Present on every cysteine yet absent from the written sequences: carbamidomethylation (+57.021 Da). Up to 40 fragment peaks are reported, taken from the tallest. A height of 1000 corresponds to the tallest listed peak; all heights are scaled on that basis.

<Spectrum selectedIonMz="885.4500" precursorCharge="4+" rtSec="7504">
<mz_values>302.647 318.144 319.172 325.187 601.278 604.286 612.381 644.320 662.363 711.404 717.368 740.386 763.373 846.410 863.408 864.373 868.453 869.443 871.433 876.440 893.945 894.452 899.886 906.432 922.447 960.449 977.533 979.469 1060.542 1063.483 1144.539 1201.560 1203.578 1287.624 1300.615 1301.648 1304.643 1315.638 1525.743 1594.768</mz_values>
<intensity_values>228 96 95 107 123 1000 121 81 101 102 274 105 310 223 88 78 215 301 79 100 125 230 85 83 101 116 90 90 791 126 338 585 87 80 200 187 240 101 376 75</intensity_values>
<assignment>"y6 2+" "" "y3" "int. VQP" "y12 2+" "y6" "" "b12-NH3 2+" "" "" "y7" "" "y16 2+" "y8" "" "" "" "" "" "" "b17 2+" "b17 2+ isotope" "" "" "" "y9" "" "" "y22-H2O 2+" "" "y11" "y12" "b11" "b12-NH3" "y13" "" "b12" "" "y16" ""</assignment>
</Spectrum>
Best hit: SQNYTPKPTVSTPTVNAVQPGAVGPSNELPGMSGR (90%)
Mods: none | Formula: C151H244N44O52S | Calculated mass: 3537.7522 Da | From protein: Synaptopodin-2 (SYNPO2, Q9UMS6)

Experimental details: Species of origin: Homo sapiens. The spectra were recorded with HCD fragmentation.